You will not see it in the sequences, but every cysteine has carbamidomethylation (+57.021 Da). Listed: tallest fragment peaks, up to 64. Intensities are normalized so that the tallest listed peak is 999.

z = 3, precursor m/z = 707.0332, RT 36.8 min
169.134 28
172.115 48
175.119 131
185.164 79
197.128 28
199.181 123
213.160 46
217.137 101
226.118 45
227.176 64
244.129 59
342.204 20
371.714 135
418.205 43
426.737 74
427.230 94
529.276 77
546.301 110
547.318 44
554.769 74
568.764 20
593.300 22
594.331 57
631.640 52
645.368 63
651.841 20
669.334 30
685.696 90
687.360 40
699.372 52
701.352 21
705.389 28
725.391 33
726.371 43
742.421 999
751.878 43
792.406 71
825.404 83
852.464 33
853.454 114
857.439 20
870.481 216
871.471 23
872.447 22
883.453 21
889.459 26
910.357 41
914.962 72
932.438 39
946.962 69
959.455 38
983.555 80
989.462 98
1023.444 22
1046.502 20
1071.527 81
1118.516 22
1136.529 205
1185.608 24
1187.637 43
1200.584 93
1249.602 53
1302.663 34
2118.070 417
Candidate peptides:
* ILDKM[+15.9949]EADGFIQPVKQDR: 0.99
Calculated mass: 2118.0779 Da
Intensity explained: 73%
Bonds covered: 16 of 17
Protein match: ABC transporter domain-containing protein (SMACR_05099, A0A8S8ZWU8)
Protein positions: 358-375
Taxon: Sordaria macrospora
Order taken from the database: Q16-D17
Fragment assignments:
m/z 175.119: y1
m/z 418.205: y3
m/z 546.301: y4
m/z 645.368: y5
m/z 742.421: y6
m/z 371.714: y6 2+
m/z 870.481: y7
m/z 983.555: y8
m/z 1187.637: y10
m/z 594.331: y10 2+
m/z 1302.663: y11
m/z 651.841: y11 2+
m/z 687.360: y12 2+
m/z 751.878: y13 2+
m/z 825.404: y14 2+
m/z 889.459: y15 2+
m/z 593.300: y15 3+
m/z 946.962: y16 2+
m/z 631.640: y16 3+
m/z 669.334: y17 3+
m/z 227.176: b2
m/z 342.204: b3
m/z 932.438: b8
m/z 989.462: b9
m/z 1136.529: b10
m/z 568.764: b10 2+
m/z 1249.602: b11
m/z 529.276: y4-NH3
m/z 725.391: y6-NH3
m/z 852.464: y7-H2O
m/z 853.454: y7-NH3
m/z 426.737: y7-H2O 2+
m/z 427.230: y7-NH3 2+
m/z 914.962: y16-CH4SO 2+
m/z 1118.516: b10-H2O
m/z 1185.608: b11-CH4SO
m/z 199.181: a2
m/z 685.696: precursor-CH4SO 3+
m/z 701.352: precursor-NH3 3+
m/z 169.134: int PV-CO
m/z 197.128: int PV
m/z 226.118: int QP
m/z 244.129: int DK

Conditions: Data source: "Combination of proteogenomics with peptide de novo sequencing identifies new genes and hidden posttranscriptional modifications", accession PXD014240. Species: Sordaria macrospora. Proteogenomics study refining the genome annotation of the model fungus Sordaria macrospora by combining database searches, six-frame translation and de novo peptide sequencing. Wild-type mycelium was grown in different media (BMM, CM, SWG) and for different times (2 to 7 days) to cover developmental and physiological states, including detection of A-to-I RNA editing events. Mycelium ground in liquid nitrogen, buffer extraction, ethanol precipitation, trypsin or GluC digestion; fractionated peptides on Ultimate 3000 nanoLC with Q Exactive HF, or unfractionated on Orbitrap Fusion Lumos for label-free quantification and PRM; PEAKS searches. Recorded for this sample: strain: R19027 (wild type); genotype: wild type; genome: PRJNA391581; material: mycelium; time: 7 days; medium: BMM liquid medium; method: trypsin digestion, pH 8. Enzyme used for proteolysis: trypsin.